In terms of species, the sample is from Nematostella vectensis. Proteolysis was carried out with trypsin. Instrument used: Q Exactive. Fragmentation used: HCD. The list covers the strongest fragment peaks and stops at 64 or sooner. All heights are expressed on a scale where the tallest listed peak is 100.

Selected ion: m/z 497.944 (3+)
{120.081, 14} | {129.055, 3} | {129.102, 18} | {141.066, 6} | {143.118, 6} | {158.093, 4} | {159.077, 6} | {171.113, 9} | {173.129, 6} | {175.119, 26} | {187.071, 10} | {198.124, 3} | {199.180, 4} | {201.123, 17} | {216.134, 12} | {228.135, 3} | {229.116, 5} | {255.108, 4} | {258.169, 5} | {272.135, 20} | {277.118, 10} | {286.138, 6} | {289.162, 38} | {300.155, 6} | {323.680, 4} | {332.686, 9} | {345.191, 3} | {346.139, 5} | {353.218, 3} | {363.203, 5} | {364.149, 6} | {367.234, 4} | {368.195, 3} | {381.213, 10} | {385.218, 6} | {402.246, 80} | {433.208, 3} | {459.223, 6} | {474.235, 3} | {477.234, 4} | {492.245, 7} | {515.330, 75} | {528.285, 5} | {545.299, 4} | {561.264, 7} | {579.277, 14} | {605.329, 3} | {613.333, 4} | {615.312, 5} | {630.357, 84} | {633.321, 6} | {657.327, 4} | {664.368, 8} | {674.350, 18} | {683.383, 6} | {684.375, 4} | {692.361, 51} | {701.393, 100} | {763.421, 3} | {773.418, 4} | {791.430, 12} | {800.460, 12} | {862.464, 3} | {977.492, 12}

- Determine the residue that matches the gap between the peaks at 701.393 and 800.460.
  Observed difference: 99.067. Matching residue: valine (V). Residue mass: 99.068.

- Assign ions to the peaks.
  {"y1": 175.119, "y2": 289.162, "y3": 402.246, "y4": 515.330, "y4²⁺": 258.169, "y5": 630.357, "y6": 701.393, "y7": 800.460, "b2": 216.134, "b3": 363.203, "b4": 492.245, "b5": 579.277, "b6": 692.361, "b7": 791.430, "b8": 862.464, "b9": 977.492, "y1-NH3": 158.093, "y2-NH3": 272.135, "y3-NH3": 385.218, "y5-NH3": 613.333, "y6-H2O": 683.383, "b2-H2O": 198.124, "b3-H2O": 345.191, "b4-H2O": 474.235, "b5-H2O": 561.264, "b6-H2O": 674.350, "b7-H2O": 773.418, "a6": 664.368, "VA-CO internal": 143.118, "AD-CO internal": 159.077, "VA internal": 171.113, "SL-CO internal": 173.129, "AD internal": 187.071, "SL internal": 201.123, "IN internal": 228.135, "DL internal": 229.116, "FE internal": 277.118, "VAD internal": 286.138, "ADL internal": 300.155, "FES-H2O internal": 346.139, "FES internal": 364.149, "FESL internal": 477.234, "imm F": 120.081}

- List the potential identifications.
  {"SKFESLVADLINR": 0.98}

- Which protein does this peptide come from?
  Stress-70 protein, mitochondrial (NEMVEDRAFT_v1g86017, A7RLN7), residues 308 to 320.

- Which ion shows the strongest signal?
  The identity of the m/z 701.393 peak is y6: the last 6 residues (ADLINR), charge 1+.

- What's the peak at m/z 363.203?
  m/z 363.203 is labelled b3, which refers to the first 3 residues (SKF), charge 1+.